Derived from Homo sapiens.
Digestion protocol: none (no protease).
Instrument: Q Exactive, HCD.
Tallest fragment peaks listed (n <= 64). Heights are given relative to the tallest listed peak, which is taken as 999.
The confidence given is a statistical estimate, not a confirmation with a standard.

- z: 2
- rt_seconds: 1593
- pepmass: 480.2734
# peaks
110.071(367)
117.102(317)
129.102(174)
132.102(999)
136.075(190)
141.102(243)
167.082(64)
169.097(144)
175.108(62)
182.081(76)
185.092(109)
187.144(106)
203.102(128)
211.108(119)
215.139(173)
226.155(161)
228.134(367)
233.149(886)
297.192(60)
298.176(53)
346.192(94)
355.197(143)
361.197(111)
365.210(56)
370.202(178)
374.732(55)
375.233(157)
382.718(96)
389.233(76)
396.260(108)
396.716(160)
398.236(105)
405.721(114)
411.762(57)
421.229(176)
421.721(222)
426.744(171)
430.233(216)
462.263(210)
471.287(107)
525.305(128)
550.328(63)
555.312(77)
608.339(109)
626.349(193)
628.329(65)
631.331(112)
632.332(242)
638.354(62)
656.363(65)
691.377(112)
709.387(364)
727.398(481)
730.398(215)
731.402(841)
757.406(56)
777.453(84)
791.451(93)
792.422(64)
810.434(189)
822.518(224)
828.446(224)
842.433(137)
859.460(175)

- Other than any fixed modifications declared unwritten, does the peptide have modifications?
  No, there is none to report.

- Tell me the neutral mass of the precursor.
  958.532 Da, from (m/z − 1.00728) × 2.

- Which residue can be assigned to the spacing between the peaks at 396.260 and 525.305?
  A residue mass of 129.043, that of glutamate (E), matches the observed gap of 129.045.

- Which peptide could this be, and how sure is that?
  APKVETTTL
Estimated probability: 99%
Next best: none found

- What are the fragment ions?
  132.10 is y1, 233.15 is y2, 727.40 is b7, 709.39 is b7-H2O, 141.10 is a2, 828.45 is b8, 626.35 is b6, 810.43 is b8-H2O, 215.14 is y2-H2O, 169.10 is b2, 355.20 is b7-H2O 2+, 525.31 is b5, 405.72 is b8-H2O 2+, 608.34 is b6-H2O, 396.26 is b4, 791.45 is y7, 555.31 is int. PKVET, 656.36 is int. PKVETT, 297.19 is b3

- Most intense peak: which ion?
  The peak at m/z 132.102 is assigned to y1, which represents the last residue (L), charge 1+.